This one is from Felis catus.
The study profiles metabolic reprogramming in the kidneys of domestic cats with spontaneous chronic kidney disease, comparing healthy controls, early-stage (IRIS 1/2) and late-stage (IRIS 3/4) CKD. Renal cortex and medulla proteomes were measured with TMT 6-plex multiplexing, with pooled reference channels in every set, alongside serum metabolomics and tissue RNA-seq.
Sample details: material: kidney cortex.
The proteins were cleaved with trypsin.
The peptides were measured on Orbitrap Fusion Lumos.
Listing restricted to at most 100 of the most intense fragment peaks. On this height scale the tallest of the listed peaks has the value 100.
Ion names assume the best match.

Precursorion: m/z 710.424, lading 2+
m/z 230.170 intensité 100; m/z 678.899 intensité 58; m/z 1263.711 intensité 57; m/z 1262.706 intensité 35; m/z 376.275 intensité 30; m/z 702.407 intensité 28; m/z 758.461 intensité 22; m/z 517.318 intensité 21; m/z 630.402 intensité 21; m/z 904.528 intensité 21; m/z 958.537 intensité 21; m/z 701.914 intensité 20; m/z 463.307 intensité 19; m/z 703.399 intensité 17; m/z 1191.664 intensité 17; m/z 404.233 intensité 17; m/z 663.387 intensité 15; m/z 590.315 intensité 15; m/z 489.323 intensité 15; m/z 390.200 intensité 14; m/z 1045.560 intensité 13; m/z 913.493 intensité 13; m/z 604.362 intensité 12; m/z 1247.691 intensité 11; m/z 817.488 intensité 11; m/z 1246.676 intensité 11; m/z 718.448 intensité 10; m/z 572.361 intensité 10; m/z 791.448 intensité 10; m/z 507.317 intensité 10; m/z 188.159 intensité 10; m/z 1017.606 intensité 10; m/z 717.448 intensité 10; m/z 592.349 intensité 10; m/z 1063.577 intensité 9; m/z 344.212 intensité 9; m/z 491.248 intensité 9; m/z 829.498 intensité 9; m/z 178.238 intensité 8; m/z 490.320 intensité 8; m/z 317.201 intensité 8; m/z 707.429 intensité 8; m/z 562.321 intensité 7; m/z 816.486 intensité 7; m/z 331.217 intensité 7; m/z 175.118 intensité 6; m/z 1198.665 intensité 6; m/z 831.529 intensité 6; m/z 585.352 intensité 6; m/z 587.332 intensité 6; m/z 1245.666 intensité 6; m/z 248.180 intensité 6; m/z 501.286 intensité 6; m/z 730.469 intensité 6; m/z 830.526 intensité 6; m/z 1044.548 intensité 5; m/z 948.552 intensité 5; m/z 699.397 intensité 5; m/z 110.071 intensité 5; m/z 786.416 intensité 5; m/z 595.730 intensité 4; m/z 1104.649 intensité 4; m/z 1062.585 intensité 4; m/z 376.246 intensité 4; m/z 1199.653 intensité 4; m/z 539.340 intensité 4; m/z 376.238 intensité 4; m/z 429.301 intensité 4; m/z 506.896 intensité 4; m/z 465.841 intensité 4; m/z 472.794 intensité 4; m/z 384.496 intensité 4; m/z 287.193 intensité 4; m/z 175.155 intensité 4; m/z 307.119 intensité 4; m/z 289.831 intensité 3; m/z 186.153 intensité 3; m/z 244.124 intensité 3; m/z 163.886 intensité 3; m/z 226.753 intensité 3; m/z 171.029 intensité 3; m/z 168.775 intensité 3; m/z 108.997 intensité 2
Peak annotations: 376.275 = y1; 490.320 = y2; 604.362 = y3; 717.448 = y4; 830.526 = y5; 390.200 = b1; 491.248 = b2; 590.315 = b3; 703.399 = b4; 816.486 = b5; 587.332 = y3-NH3; 507.317 = y7-NH3++; 913.493 = b6-NH3; 562.321 = a3; 701.914 = p-NH3++; 230.170 = cleaved tag; 831.529 = y5 iso1
Candidates, best first:
1) (tmt)-C(cam)TVILNNK(tmt), probability 0.99
PTMs: a TMT 6/10/11-plex tag on the N-terminus, carbamidomethylation on C1 and a TMT 6/10/11-plex tag on K8
Explained intensity: 30%
From protein: Platelet endothelial cell adhesion molecule (PECAM1, A0ABI7ZV61)
Organism: Felis catus
Residues the ladder does not order: none